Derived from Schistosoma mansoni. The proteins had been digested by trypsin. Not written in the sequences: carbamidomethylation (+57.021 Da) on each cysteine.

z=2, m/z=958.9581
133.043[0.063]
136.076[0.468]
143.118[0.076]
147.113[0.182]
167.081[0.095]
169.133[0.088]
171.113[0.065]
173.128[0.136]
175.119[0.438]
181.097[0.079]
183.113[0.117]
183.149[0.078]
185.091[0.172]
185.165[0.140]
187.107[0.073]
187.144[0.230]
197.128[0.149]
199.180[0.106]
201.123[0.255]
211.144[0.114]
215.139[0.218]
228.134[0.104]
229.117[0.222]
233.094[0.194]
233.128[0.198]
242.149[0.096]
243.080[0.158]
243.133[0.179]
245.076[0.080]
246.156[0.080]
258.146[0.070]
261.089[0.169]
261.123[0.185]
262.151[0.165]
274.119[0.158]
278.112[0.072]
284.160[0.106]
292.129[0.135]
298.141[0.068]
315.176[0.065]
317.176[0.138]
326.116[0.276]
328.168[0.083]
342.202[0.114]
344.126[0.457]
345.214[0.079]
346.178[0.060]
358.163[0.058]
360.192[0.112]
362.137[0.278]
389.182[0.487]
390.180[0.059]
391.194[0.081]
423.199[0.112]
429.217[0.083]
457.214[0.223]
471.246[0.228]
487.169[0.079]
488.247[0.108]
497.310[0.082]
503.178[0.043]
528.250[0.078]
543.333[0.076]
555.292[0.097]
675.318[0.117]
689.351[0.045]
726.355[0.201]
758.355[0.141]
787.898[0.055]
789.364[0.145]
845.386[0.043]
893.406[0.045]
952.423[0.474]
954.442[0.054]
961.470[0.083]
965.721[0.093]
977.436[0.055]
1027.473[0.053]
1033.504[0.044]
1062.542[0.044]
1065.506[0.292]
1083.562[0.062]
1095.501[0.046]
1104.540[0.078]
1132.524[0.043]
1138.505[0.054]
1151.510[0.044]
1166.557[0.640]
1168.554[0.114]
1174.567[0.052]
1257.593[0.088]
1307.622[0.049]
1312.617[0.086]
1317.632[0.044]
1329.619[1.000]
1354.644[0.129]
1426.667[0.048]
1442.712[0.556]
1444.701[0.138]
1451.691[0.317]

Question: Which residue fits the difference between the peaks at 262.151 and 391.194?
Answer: The spacing of 129.043 matches glutamate (E), whose residue mass is 129.043.

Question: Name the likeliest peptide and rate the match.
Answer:
1. EMTILYTIYNFHESR 90%

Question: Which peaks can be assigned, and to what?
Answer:
| m/z | ion |
|---|---|
| 136.076 | imm Y |
| 175.119 | y1 |
| 187.144 | int TI-28 |
| 197.128 | int TI-18 |
| 215.139 | int TI |
| 233.094 | a2 |
| 243.080 | b2-18 |
| 261.089 | b2 |
| 262.151 | y2 |
| 278.112 | int YN |
| 328.168 | int MTI-18 |
| 344.126 | b3-18 |
| 346.178 | int MTI |
| 362.137 | b3 |
| 391.194 | y3 |
| 457.214 | b4-18 |
| 528.250 | y4 |
| 675.318 | y5 |
| 789.364 | y6 |
| 952.423 | y7 |
| 1065.506 | y8 |
| 1166.557 | y9 |
| 1329.619 | y10 |
| 1442.712 | y11 |

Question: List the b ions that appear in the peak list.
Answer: b2 and b3.

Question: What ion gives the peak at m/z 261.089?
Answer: That's b2 at m/z 261.089, in other words the first 2 residues (EM), charge 1+.

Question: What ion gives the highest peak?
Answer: The m/z 1329.619 peak is y10, meaning the last 10 residues (YTIYNFHESR), charge 1+.